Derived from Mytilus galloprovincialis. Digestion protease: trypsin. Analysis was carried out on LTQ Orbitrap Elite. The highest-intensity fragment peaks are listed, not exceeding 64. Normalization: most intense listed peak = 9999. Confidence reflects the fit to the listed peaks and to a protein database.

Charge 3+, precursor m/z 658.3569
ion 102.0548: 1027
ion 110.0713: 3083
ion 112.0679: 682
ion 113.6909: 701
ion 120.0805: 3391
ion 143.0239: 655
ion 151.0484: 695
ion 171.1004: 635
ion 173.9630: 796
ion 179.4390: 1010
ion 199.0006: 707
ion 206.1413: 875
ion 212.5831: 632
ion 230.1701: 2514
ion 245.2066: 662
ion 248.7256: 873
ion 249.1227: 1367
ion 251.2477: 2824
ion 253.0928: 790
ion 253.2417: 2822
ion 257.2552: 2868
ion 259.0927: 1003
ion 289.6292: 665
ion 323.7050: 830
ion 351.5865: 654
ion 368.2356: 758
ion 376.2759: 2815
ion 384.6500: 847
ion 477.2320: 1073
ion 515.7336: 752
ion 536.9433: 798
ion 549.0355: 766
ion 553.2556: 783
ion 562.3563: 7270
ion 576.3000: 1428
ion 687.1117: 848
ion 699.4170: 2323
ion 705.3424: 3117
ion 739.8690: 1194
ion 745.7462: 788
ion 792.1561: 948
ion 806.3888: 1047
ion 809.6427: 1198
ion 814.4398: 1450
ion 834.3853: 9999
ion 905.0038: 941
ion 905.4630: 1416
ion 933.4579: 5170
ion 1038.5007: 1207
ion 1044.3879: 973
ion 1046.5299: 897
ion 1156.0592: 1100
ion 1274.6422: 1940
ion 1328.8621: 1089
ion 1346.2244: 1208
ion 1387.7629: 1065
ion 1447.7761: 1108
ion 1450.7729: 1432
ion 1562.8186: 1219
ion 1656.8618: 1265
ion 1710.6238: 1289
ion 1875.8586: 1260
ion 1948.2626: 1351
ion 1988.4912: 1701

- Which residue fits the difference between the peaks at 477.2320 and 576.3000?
  The distance between the peaks is 99.0680, which fits the residue mass of valine (V), 99.0684.

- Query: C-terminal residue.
  Lysine, written K.

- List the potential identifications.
  [+229.1629]-C[+57.0215]SVEEVILDHWK[+229.1629]
Match confidence: very high, 99%
Could also be: -

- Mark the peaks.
  102.0548 → imm(E)
110.0713 → imm(H)
230.1701 → cleaved tag
253.0928 → int(DH)
259.0927 → int(EE)
376.2759 → y1
477.2320 → b2
562.3563 → y2
576.3000 → b3
699.4170 → y3
705.3424 → b4
806.3888 → a5
814.4398 → y4
834.3853 → b5
905.4630 → a6
933.4579 → b6
1046.5299 → b7
1274.6422 → b9

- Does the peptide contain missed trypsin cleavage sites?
  No site was missed.

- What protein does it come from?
  phosphoglucomutase (alpha-D-glucose-1,6-bisphosphate-dependent) (MGAL_10B086985, A0A8B6GQR1), residues 362 to 373.

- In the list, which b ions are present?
  b2, b3, b4, b5, b6, b7 and b9.